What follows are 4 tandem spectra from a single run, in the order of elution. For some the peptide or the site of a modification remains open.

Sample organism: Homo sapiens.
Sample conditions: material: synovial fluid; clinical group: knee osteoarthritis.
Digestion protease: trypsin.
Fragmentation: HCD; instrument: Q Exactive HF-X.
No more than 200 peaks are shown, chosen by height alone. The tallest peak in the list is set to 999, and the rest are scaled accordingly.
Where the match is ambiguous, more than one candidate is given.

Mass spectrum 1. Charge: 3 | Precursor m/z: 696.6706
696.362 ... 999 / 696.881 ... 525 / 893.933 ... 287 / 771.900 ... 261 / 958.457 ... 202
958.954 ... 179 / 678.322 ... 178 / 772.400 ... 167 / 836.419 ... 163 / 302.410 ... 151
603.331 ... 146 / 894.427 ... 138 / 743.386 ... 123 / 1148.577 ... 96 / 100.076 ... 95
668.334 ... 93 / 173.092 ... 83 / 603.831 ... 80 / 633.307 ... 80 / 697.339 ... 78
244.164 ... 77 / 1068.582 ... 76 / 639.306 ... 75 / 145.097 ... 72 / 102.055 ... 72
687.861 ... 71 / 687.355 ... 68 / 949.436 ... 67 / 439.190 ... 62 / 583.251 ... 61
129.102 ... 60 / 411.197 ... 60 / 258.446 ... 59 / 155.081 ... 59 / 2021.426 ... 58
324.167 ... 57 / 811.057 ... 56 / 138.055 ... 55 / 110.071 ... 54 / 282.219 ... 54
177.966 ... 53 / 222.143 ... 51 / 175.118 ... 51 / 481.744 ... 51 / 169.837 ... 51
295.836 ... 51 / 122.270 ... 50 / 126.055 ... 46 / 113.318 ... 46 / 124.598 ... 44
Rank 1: ATEDEGSEQK(cam)IPEATNRR [30%]
Ion assignments: y15++ 893.933, y13++ 771.900, y16++ 958.457, y16++ 13C 958.954, y13++ 13C 772.400, y14++ 836.419, y15++ 13C 894.427, y12++ 743.386, b2 173.092, y16+++ 639.306, a2 145.097, E immonium 102.055, b2-H2O 155.081, y1 175.118

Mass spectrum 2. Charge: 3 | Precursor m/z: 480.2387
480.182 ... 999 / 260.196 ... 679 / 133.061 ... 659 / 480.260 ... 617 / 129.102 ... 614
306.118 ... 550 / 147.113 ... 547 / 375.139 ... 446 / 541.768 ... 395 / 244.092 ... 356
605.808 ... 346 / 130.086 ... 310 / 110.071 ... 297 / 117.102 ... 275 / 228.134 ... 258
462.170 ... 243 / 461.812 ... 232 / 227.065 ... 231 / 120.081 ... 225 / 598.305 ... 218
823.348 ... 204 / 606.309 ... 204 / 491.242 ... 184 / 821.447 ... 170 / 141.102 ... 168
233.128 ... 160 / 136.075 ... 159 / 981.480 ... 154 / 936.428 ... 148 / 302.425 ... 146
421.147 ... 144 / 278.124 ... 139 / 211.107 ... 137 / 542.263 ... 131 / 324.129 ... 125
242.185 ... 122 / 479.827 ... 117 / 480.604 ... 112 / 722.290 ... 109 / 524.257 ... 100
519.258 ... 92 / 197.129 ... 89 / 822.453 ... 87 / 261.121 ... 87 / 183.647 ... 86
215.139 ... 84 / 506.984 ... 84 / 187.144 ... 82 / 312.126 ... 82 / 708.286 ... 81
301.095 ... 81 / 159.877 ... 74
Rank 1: DQLTC(cam)NK(cam)FDLK [65%] or DQLTC(cam)NKFD(cam)LK [5%]
These differ only in where the modification sits.
Ion assignments, taking the likeliest candidate: y2 260.196, y1-H2O 129.102, y1 147.113, y8++ 541.768, b2 244.092, y1-NH3 130.086, b2-NH3 227.065, F immonium 120.081, y9++ 598.305, y7++ 491.242, y6 821.447, y7 981.480, y2-H2O 242.185, y6 13C 822.453

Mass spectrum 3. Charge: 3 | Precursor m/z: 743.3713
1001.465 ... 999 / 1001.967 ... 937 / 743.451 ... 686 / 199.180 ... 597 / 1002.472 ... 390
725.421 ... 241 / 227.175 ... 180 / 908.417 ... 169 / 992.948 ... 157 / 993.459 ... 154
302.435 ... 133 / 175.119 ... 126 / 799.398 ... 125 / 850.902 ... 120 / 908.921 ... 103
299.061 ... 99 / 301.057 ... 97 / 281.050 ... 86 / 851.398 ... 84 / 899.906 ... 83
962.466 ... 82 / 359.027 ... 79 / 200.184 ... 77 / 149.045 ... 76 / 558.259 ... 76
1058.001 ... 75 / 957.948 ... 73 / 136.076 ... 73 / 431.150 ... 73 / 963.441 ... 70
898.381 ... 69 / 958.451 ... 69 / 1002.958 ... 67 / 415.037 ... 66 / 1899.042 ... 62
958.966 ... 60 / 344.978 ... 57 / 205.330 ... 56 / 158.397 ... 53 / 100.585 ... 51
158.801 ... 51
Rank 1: LISVDTEH(cam)SNIYLQNGPDR [65%] or LISVDTE(cam)HSNIYLQNGPDR [10%]
These differ only in where the modification sits.
Ion assignments, taking the likeliest candidate: y17++ 1001.465, y17++ 13C 1001.967, a2 199.180, y17++ 13C2 1002.472, b2 227.175, y15++ 908.417, y17-NH3++ 992.948, y17-NH3++ 13C 993.459, y1 175.119, y7 799.398, y14++ 850.902, y15++ 13C 908.921, y14++ 13C 851.398, y15-NH3++ 899.906, y8 962.466, a2 13C 200.184, y5 558.259, y18++ 1058.001, y16++ 957.948, Y immonium 136.076, y16++ 13C 958.451

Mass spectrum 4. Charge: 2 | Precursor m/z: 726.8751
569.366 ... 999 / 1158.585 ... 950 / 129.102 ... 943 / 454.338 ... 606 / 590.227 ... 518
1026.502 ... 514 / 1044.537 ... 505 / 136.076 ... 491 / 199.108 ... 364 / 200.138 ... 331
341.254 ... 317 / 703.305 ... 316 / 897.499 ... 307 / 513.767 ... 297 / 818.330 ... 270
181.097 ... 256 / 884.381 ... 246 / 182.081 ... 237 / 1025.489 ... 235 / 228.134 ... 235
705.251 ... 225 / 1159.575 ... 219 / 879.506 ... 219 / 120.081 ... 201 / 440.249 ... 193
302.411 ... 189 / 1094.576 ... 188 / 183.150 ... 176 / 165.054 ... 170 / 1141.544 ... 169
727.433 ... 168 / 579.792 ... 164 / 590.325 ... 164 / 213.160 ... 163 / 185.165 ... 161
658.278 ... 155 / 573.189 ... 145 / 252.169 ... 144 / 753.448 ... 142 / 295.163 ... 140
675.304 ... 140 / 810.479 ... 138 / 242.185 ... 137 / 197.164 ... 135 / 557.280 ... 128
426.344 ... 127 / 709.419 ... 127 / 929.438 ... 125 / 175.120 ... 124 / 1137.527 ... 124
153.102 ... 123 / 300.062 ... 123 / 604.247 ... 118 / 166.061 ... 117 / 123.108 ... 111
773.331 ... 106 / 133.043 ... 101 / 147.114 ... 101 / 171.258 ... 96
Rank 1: KIVLDPSGSM(ox)NIY [99%]
Ion assignments: b5 569.366, b11 1158.585, b4 454.338, b10 1044.537, Y immonium 136.076, internal NI-CO 200.138, b3 341.254, b9 897.499, b10-H2O++ 513.767, y8 884.381, y1 182.081, internal NI 228.134, b9-H2O++ 440.249, b11-CH4SO 1094.576, b11-NH3 1141.544, b11++ 579.792, internal IV 213.160, internal IV-CO 185.165, b7 753.448, y2 295.163, b8 810.479, b2 242.185, a4 426.344